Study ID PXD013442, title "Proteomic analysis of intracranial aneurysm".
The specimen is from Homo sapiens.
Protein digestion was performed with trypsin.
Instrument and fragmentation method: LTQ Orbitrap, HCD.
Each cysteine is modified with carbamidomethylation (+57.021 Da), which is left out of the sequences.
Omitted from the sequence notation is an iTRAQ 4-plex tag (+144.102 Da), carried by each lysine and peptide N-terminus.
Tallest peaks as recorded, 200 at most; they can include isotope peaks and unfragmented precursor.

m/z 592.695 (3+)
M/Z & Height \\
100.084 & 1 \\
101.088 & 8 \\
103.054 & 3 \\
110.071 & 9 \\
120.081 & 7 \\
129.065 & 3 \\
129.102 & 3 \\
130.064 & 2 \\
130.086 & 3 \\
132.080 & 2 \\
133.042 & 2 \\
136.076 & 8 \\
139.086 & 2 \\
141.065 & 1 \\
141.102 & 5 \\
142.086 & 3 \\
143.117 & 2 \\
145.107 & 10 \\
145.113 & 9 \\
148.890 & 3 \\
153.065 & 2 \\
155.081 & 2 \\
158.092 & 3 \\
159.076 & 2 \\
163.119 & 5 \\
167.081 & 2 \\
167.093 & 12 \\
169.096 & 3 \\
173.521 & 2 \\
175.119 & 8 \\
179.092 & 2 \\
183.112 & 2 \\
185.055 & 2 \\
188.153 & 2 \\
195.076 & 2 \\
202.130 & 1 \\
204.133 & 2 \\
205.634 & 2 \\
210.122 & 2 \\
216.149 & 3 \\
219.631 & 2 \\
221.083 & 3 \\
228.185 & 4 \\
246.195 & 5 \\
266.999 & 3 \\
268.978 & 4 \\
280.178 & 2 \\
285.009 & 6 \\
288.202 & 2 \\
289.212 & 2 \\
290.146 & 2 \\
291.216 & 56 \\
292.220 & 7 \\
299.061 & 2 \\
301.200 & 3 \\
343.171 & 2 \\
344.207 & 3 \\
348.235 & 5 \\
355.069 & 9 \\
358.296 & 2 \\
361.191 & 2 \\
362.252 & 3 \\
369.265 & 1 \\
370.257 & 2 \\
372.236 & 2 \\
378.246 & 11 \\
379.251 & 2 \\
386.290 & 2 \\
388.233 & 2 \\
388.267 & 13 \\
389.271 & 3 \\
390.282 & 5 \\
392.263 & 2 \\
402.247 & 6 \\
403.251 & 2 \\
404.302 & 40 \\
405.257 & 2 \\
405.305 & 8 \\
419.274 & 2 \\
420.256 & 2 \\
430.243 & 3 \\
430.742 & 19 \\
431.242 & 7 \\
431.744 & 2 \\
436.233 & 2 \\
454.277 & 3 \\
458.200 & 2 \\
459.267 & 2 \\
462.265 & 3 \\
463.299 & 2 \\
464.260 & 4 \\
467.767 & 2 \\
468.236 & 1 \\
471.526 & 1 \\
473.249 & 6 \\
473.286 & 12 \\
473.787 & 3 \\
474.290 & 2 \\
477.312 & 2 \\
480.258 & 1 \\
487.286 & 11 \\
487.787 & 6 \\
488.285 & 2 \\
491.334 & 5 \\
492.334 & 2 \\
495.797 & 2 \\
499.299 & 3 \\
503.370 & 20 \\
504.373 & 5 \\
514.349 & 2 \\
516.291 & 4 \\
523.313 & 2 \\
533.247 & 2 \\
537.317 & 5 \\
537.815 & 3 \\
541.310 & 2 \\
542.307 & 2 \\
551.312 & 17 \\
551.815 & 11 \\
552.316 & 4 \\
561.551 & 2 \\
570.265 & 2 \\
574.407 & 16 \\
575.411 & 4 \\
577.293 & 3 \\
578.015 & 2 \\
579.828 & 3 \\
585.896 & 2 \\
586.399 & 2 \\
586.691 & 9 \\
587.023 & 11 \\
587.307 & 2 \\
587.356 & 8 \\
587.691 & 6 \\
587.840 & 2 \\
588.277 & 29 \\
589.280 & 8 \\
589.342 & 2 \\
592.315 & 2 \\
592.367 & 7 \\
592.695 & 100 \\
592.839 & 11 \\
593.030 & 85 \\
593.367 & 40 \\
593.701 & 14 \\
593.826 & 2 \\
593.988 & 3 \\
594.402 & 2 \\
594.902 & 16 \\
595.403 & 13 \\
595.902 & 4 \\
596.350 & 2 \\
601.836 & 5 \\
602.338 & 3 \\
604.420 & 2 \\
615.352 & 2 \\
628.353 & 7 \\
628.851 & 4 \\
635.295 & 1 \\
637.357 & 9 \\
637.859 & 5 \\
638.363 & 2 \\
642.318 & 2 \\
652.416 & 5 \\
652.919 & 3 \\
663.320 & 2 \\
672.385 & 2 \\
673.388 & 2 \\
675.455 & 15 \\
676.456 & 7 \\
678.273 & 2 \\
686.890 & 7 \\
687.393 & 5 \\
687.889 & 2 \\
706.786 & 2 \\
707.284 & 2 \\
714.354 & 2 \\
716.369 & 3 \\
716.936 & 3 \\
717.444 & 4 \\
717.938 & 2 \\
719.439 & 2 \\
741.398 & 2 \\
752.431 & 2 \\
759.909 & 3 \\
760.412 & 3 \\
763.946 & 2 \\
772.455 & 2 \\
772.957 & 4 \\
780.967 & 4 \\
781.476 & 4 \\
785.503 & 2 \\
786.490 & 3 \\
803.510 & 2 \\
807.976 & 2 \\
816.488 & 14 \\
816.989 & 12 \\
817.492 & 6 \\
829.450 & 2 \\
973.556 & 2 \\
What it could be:
1. AQEDKLQTAVLK, probability 99%
Mods: only the fixed ones | Elemental formula: C70[13C]9H138N19[15N]3O23 | Monoisotopic mass: 1775.0518 Da | Explained intensity: 61% | From protein: Caldesmon (CALD1, Q05682) | Residues: 423-434 | Species: Homo sapiens | Residues whose order the peaks leave open: none
Fragment ions:
m/z 592.695: precursor+++
m/z 593.030: precursor+++ M+1
m/z 291.216: y(1)
m/z 404.302: y(2)
m/z 593.367: precursor+++ M+2
m/z 588.277: b(4)
m/z 503.370: y(3)
m/z 430.742: b(5)++
m/z 551.312: b(7)++
m/z 574.407: y(4)
m/z 594.902: y(8)++
m/z 675.455: y(5)
m/z 593.701: precursor+++ M+3
m/z 595.403: y(8)++ M+1
m/z 587.023: precursor-NH3+++
m/z 487.286: b(6)++
m/z 551.815: b(7)++ M+1
m/z 637.357: b(9)++
m/z 586.691: precursor-H2O+++
m/z 587.356: precursor-NH3+++ M+1
m/z 589.280: b(4) M+1
m/z 405.305: y(2) M+1
m/z 292.220: y(1) M+1
m/z 431.242: b(5)++ M+1
m/z 686.890: b(10)++
m/z 628.353: b(9)-H2O++
m/z 676.456: y(5) M+1
m/z 473.249: b(3)
m/z 487.787: b(6)++ M+1
m/z 587.691: precursor-NH3+++ M+2
m/z 601.836: b(8)++
m/z 652.416: y(9)++
m/z 637.859: b(9)++ M+1
m/z 504.373: y(3) M+1
m/z 687.393: b(10)++ M+1
m/z 595.902: y(8)++ M+2
m/z 780.967: y(11)++
m/z 628.851: b(9)-H2O++ M+1
m/z 772.957: y(11)-NH3++ M+1
m/z 575.411: y(4) M+1
m/z 552.316: b(7)++ M+2
m/z 602.338: b(8)++ M+1
m/z 652.919: y(9)++ M+1
m/z 786.490: y(6)-NH3
m/z 716.936: y(10)++
m/z 344.207: b(2)
m/z 216.149: b(1)
m/z 772.455: y(11)-NH3++
m/z 488.285: b(6)++ M+2
m/z 514.349: internal KLQ
m/z 388.233: internal DK
m/z 785.503: y(6)-H2O
m/z 803.510: y(6)
m/z 586.399: y(8)-H2O++ M+1
m/z 585.896: y(8)-H2O++
m/z 542.307: b(7)-H2O++
m/z 431.744: b(5)++ M+2
m/z 687.889: b(10)++ M+2
m/z 638.363: b(9)++ M+2
m/z 386.290: y(2)-H2O
m/z 188.153: a(1)
m/z 570.265: b(4)-H2O
m/z 973.556: b(6)